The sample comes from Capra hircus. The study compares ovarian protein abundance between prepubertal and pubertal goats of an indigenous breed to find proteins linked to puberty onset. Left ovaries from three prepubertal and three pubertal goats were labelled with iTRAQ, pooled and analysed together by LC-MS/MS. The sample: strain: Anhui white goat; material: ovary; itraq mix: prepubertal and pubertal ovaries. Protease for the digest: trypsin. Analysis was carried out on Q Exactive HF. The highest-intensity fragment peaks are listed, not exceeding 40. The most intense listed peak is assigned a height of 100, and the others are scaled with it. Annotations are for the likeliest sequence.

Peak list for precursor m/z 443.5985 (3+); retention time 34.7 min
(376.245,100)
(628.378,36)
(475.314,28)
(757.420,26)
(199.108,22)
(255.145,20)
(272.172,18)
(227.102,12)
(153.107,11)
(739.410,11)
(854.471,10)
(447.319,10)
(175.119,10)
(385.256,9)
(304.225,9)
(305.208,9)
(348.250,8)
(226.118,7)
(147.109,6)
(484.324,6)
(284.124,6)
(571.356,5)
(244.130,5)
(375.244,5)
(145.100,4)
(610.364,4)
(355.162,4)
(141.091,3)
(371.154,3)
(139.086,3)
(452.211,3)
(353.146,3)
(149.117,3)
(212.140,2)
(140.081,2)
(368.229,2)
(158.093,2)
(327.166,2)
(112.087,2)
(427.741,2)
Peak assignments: 112.09 [imm(R-NH3)], 158.09 [y1-NH3], 175.12 [y1], 199.11 [int PE-CO], 226.12 [int GSV-H2O], 227.10 [int PE], 244.13 [int GSV], 255.15 [y2-NH3], 272.17 [y2], 284.12 [int PEG], 368.23 [y3-NH3], 371.15 [int PEGS], 376.25 [b1], 385.26 [y3], 427.74 [y8 2+], 447.32 [a2], 475.31 [b2], 484.32 [y4], 571.36 [y5], 610.36 [y6-H2O], 628.38 [y6], 739.41 [y7-H2O], 757.42 [y7], 854.47 [y8]
Top candidate: [iTRAQ8plex]-AVPEGSVIPR - firm
PTMs: an iTRAQ 8-plex tag on the N-terminus | Calculated mass: 1327.7767 Da | Precursor error: -2.2 ppm | Matched intensity: 82% | Backbone bonds with an ion: 9 of 9 | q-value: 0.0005 | Neutral mass: 1327.774 Da